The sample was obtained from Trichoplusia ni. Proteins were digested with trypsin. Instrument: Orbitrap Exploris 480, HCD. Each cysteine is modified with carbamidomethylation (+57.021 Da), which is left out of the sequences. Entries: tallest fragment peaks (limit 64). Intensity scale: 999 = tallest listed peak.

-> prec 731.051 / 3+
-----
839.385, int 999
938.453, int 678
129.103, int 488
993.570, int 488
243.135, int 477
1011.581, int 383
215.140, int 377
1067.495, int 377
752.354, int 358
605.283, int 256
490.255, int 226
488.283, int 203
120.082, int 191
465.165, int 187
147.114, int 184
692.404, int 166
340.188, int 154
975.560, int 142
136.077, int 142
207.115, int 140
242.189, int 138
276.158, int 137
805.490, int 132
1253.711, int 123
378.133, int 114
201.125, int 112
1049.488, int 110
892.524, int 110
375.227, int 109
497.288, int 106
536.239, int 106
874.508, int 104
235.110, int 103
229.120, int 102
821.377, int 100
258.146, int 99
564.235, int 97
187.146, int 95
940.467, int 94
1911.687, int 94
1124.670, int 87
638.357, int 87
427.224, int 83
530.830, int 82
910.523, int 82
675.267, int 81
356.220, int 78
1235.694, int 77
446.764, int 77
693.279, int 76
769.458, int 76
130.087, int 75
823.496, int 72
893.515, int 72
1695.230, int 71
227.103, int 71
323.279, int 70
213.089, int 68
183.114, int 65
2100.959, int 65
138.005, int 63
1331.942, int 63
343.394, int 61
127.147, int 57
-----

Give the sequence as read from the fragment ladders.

Since the precursor at m/z 731.051 has charge 3+, its neutral mass is 2190.131 Da.

y ladder, read from the C-terminal end, beginning with water plus a proton (19.018):
y1 147.114: +128.096 = K
y2 276.158: +129.044 = E
y3 375.227: +99.069 = V
y4 490.255: +115.028 = D
y5 605.283: +115.028 = D
y6 752.354: +147.071 = F
y7 839.385: +87.031 = S
y8 938.453: +99.068 = V
y9 1067.495: +129.042 = E
Remainder from the last y ion to MH+: 1123.64 = a stretch that the mass alone does not identify

b series from the N-terminal end, starting value H+ (1.007):
b2 243.135: +242.128 = a gap (could be E + L/I, or K + N, in either order)
b3 356.220: +113.085 = L/I
b 823.496: +467.276 = a stretch that the mass alone does not identify
b 910.523: +87.027 = S
b 1011.581: +101.058 = T
b 1124.670: +113.089 = L/I
b 1253.711: +129.041 = E

These steps get as far as {242.128}L{467.276}STLEVSFDDVEK, leaving the gaps open. I and L are not distinguished.

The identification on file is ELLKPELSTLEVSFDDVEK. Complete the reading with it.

242.128: EL, 242.127 by calculation
467.276: KPEL, 467.274 by calculation
The peptide's calculated mass is 2190.131 Da.

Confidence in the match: 0.99
Peak labels: 147.114 y1; 276.158 y2; 375.227 y3; 490.255 y4; 605.283 y5; 752.354 y6; 839.385 y7; 938.453 y8; 1067.495 y9; 243.135 b2; 356.220 b3; 823.496 b7; 910.523 b8; 1011.581 b9; 1124.670 b10; 1253.711 b11; 129.103 y1-H2O; 130.087 y1-NH3; 258.146 y2-H2O; 821.377 y7-H2O; 1049.488 y9-H2O; 692.404 b6-H2O; 805.490 b7-H2O; 892.524 b8-H2O; 446.764 b8-H2O^2; 993.570 b9-H2O; 497.288 b9-H2O^2; 1235.694 b11-H2O; 215.140 a2; 183.114 int(LS-H2O); 201.125 int(LS); 207.115 int(SF-CO); 227.103 int(PE); 229.120 int(EV); 235.110 int(SF); 242.189 int(LK); 340.188 int(PEL); 378.133 int(FDD); 427.224 int(PELS); 465.165 int(SFDD); 120.082 imm. F